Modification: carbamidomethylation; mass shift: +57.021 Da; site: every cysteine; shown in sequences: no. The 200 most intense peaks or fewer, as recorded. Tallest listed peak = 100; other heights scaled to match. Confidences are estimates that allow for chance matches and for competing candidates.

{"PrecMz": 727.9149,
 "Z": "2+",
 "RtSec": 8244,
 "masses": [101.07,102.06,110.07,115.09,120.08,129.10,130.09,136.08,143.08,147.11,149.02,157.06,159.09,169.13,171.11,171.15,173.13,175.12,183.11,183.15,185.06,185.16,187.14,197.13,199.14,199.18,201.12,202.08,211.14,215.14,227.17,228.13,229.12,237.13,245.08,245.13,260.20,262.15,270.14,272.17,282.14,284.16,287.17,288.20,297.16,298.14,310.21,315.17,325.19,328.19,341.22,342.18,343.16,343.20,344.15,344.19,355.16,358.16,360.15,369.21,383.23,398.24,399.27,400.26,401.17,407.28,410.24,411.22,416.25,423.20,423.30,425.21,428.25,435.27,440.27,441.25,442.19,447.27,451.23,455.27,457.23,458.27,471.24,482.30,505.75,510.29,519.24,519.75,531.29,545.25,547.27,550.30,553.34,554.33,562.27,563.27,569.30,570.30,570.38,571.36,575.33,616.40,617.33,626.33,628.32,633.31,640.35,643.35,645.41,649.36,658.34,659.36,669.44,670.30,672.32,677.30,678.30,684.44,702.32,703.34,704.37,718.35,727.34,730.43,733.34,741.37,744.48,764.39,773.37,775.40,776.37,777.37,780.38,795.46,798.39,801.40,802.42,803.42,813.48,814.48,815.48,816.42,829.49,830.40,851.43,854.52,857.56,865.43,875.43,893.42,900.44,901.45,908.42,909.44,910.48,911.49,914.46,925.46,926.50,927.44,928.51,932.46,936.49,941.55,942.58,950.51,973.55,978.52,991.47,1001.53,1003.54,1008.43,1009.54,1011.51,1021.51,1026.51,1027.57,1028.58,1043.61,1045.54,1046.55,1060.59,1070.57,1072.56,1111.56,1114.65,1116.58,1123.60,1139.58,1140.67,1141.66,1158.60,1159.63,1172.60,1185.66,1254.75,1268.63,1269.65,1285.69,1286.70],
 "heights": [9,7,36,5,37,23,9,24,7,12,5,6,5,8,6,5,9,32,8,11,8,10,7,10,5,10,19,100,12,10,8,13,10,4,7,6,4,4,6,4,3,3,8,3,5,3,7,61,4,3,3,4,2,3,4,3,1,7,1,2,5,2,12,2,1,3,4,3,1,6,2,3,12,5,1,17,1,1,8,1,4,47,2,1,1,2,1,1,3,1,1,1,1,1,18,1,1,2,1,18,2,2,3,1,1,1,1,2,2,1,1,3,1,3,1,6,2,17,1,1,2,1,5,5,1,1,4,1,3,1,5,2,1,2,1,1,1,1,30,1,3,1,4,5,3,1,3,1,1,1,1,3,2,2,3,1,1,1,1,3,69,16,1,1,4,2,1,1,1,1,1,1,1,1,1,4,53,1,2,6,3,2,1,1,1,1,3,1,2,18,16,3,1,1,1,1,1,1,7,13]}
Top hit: SNILVDEIIPVSR
ID confidence: 0.99
Calculated mass: 1453.8140 Da
Precursor error: +0.8 ppm
Intensity explained: 53%
Bond coverage: 10 of 12
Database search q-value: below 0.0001
Species: Schistosoma mansoni
Precursor neutral mass: 1453.815 Da
Stretches of unproven order: S1-N2, P10-V11
Explained peaks: y1 175.12, y2 262.15, y4 458.27, y5 571.36, y6 684.44, y7 813.48, y8 928.51, y9 1027.57, y10 1140.67, b2 202.08, b3 315.17, b4 428.25, y2-NH3 245.13, y3-NH3 344.19, y4-H2O 440.27, y4-NH3 441.25, y5-NH3 554.33, y7-H2O²⁺ 398.24, b2-NH3 185.06, b3-H2O 297.16, b3-NH3 298.14, b4-H2O 410.24, b4-NH3 411.22, b5-NH3 510.29, a3 287.17, a4 400.26, PV-CO internal 169.13, IP-CO internal 183.15, PV internal 197.13, IL-CO internal 199.18, IP internal 211.14, IL internal 227.17, NI internal 228.13, DE internal 245.08, PVS internal 284.16, IPV internal 310.21, LVD internal 328.19, NIL internal 341.22, VDE internal 344.15, DEI internal 358.16, IIPV internal 423.30, LVDE internal 457.23, DEII internal 471.24, imm E 102.06, y7 isotope 814.48, y9 isotope 1028.58, y10 isotope 1141.66

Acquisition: The sample material stems from Schistosoma mansoni. Sample details: material: male head; time: adult, 45 days after mouse infection; sex: male. The digesting enzyme was trypsin.